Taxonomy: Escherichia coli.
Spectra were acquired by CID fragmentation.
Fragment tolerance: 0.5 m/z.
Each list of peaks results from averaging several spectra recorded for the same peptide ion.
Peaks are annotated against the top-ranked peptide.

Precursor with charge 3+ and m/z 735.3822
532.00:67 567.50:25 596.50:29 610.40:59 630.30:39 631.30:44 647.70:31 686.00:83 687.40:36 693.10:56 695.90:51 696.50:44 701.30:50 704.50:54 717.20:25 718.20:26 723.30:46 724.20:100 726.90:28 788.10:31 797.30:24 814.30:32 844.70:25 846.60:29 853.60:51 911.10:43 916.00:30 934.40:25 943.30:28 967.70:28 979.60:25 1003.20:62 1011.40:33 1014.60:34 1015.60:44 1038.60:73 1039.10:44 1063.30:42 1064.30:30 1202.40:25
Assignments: y5 at 630.30, y6 +A at 701.30, y7 +L at 814.30, y8 +E at 943.30, y12²⁺ at 704.50, y15²⁺ +NAI at 853.60, y16²⁺ +D at 911.10, y17²⁺ +I at 967.70, y18²⁺ +A at 1003.20, y19²⁺ +A at 1038.60, b9 at 934.40, b10²⁺ +Q at 532.00, b11²⁺ +A at 567.50, b12²⁺ +Q at 631.30, b13²⁺ +E at 695.90, b15²⁺ +LA at 788.10, b19²⁺ at 1015.60, b8 or y7-NH3 at 797.30
Hits:
  KAAIDNAIHQAQELANGFHR - very strong, 99%
Matched intensity: 47% | Protein match: Uncharacterized protein YggE (yggE, P0ADS6) | Position in protein: 159-178 | Species: Escherichia coli | Order not fixed by the main ion series: N6-I8, N16-H19